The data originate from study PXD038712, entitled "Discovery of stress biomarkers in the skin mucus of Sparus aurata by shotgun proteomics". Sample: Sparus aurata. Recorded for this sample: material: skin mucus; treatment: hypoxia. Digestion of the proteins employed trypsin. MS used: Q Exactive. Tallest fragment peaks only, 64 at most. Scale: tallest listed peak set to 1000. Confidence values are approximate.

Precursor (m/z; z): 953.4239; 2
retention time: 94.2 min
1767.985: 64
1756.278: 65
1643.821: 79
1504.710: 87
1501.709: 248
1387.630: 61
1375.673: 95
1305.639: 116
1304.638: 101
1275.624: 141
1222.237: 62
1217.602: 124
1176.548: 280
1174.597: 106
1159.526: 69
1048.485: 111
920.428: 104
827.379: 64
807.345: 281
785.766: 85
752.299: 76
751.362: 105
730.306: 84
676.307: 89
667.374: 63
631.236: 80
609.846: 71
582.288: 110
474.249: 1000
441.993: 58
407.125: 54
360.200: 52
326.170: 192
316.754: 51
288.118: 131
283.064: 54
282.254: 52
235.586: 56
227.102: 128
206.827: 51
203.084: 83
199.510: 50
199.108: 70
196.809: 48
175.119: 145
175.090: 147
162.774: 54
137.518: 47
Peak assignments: a2 at 175.090, y1 at 175.119, internal PE-CO at 199.108, b2 at 203.084, internal PE at 227.102, internal PEV at 326.170, y4 at 474.249, internal PEVQQ at 582.288, b6 at 631.236, y6 at 676.307, b7 at 730.306, y13 2+ at 751.362, y7 at 807.345, y8 at 920.428, y9 at 1048.485, y10-NH3 at 1159.526, y10 at 1176.548, y11 at 1275.624, y12-NH3 at 1387.630, y13 at 1501.709
Best match: AMSDPEVQQIMSDPAMR, probable, 90%
Mods: none
Molecular formula: C77H128N22O28S3
Monoisotopic mass: 1904.8431 Da
Source protein: Stress-induced-phosphoprotein 1 (STIP1, A0A671U2K8)
Species: Sparus aurata
Residues whose order the peaks leave open: A1-M2, S3-D4, P5-E6, S12-D13, P14-M16
Likely also present: DATLEASC(+57.02)GALQNLTANR, 2+, precursor 952.96. Ions: b3 at 288.118, y3 at 360.200, y11 at 1217.602, y12 at 1304.638, y13 at 1375.673, y14 at 1504.710